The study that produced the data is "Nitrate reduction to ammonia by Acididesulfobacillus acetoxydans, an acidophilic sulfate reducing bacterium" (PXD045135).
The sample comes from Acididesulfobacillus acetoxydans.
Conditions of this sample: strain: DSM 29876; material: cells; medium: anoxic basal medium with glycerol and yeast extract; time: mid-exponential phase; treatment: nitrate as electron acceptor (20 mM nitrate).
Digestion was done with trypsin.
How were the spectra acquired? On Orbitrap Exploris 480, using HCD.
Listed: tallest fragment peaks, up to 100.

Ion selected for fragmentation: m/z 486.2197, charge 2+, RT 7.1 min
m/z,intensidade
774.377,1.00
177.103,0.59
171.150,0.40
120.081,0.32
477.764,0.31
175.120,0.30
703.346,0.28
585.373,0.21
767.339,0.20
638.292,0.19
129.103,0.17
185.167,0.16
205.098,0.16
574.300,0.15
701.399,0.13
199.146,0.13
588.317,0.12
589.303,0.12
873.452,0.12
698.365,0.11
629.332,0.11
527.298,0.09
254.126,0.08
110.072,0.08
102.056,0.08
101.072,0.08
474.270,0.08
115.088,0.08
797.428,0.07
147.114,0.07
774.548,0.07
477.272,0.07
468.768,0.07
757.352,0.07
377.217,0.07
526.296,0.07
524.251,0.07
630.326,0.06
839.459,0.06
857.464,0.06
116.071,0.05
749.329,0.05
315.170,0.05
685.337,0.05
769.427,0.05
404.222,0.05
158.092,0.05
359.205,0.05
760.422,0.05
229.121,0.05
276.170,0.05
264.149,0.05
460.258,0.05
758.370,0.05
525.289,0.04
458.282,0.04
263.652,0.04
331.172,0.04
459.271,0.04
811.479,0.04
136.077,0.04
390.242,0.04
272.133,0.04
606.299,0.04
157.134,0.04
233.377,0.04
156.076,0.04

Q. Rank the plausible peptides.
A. GFENM[+15.9949]TTR
Match confidence: almost certain

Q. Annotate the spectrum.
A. {"imm. E": 102.056, "imm. F": 120.081, "y1-17": 158.092, "y1": 175.120, "a2": 177.103, "b2": 205.098, "y2": 276.170, "y3-18": 359.205, "y3": 377.217, "y4": 524.251, "y5-64": 574.300, "y5": 638.292, "y6-64": 703.346, "y6-18": 749.329, "y6": 767.339}